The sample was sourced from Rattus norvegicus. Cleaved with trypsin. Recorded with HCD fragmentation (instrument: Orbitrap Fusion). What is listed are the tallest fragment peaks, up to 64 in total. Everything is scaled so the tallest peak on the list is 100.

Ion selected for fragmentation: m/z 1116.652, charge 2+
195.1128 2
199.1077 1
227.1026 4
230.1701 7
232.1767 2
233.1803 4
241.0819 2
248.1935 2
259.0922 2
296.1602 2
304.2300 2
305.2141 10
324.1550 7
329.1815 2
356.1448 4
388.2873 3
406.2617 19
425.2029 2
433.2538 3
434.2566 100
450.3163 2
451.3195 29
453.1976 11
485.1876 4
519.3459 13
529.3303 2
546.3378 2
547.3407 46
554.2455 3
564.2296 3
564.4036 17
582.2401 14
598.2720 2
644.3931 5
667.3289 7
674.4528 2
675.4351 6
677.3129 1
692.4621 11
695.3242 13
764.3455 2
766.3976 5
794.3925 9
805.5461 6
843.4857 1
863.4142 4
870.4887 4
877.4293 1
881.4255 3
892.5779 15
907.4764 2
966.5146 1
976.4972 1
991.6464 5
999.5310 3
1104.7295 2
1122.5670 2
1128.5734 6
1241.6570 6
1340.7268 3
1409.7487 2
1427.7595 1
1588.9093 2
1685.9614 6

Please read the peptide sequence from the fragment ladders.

The precursor m/z of 1116.652 at charge 2+ translates to a neutral mass of 2231.289 Da.

y ions, from the C-terminus, starting at water plus a proton (19.018):
y1 451.3195: +432.3017 = K(+304.21)
y2 564.4036: +113.0841 = L/I
y3 692.4621: +128.0585 = Q
y4 805.5461: +113.0840 = L/I
y5 892.5779: +87.0318 = S
y6 991.6464: +99.0685 = V
y7 1104.7295: +113.0831 = L/I
y(n) 1588.9093: +484.1798 = a gap (residues unknown)
y(n) 1685.9614: +97.0521 = P
Last y ion to MH+: 546.34 = possibly E + L/I, after taking off the terminal +304.21

Series: b; read from: N-terminus; start: a proton (1.007):
b1 434.2566: +433.2493 = E with the terminal +304.21
b2 547.3407: +113.0841 = L/I
b3 644.3931: +97.0524 = P
b5 870.4887: +226.0956 = possibly E + P
b6 999.5310: +129.0423 = E
b7 1128.5734: +129.0424 = E
b8 1241.6570: +113.0836 = L/I
b9 1340.7268: +99.0698 = V
b10 1427.7595: +87.0327 = S

These singly charged ions give only part of the sequence: [+304.2071]-ELP<gap 226.0956>EELVSLQLK[+304.2071]. L stands for leucine or isoleucine, which have the same mass.

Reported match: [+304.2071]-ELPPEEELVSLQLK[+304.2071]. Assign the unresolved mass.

226.0956 Da is PE, whose residues add up to 226.095.
The peptide's calculated mass is 2231.291 Da.

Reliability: very strong, 99%
Fragment annotation:
* 195.1128 = internal-PP
* 199.1077 = internal-PE-CO
* 227.1026 = internal-PE
* 241.0819 = internal-EE-H2O
* 259.0922 = internal-EE
* 305.2141 = tag ion
* 324.1550 = internal-PPE
* 329.1815 = internal-SLQ
* 356.1448 = internal-PEE
* 406.2617 = a1
* 434.2566 = b1
* 451.3195 = y1
* 453.1976 = internal-PPEE
* 485.1876 = internal-PEEE
* 519.3459 = a2
* 529.3303 = b2-H2O
* 547.3407 = b2
* 564.4036 = y2
* 582.2401 = internal-PPEEE
* 598.2720 = internal-PEEEL
* 644.3931 = b3
* 674.4528 = y3-H2O
* 675.4351 = y3-NH3
* 692.4621 = y3
* 695.3242 = internal-PPEEEL
* 805.5461 = y4
* 843.4857 = y12++
* 870.4887 = b5
* 892.5779 = y5
* 991.6464 = y6
* 999.5310 = b6
* 1104.7295 = y7
* 1128.5734 = b7
* 1241.6570 = b8
* 1340.7268 = b9
* 1409.7487 = b10-H2O
* 1427.7595 = b10
* 1588.9093 = y11
* 1685.9614 = y12